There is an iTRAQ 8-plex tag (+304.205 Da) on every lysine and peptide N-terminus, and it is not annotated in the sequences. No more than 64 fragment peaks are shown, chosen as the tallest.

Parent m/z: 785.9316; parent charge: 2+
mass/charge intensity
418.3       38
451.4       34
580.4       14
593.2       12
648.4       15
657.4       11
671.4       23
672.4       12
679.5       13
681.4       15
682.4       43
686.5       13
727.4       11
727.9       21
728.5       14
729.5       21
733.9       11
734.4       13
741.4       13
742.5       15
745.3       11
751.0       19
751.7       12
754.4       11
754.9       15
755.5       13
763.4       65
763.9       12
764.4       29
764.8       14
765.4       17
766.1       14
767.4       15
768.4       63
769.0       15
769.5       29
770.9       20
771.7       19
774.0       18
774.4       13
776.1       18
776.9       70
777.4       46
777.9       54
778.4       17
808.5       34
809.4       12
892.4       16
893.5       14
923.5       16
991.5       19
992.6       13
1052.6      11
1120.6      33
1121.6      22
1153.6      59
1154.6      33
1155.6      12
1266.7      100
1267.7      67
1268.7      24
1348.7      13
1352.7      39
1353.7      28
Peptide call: LTEDEVEK (confidence 99%)
PTMs: only the fixed ones
Chemical formula: C54[13C]14H115N15[15N]2O24
Monoisotopic mass: 1569.8711 Da
Precursor error: -14.3 ppm
Backbone bonds with an ion: 7 of 7
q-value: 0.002
Neutral mass: 1569.849 Da
Residues whose order the peaks leave open: none
Identified fragments: 418.3 -> b1+ | 451.4 -> y1+ | 580.4 -> y2+ | 648.4 -> b3+ | 679.5 -> y3+ | 763.4 -> b4+ | 776.9 -> parent-H2O++ | 808.5 -> y4+ | 809.4 -> y4+ isotope | 892.4 -> b5+ | 923.5 -> y5+ | 991.5 -> b6+ | 992.6 -> b6+ isotope | 1052.6 -> y6+ | 1120.6 -> b7+ | 1121.6 -> b7+ isotope | 1153.6 -> y7+ | 1154.6 -> y7+ isotope

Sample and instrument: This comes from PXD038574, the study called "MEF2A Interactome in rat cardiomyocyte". The sample was obtained from Rattus norvegicus. The sample: strain: Sprague Dawley; material: primary neonatal cardiomyocytes; treatment: anti-Flag immunoprecipitation; medium: DMEM/F12 with 10% fetal bovine serum; mixed conditions: 3 Flag-MEF2A transfected and 3 non-transfected control IPs. Enzymatic digestion was performed using trypsin. Instrument: Orbitrap Fusion, CID. Expect fragment mass errors of up to 0.5 m/z.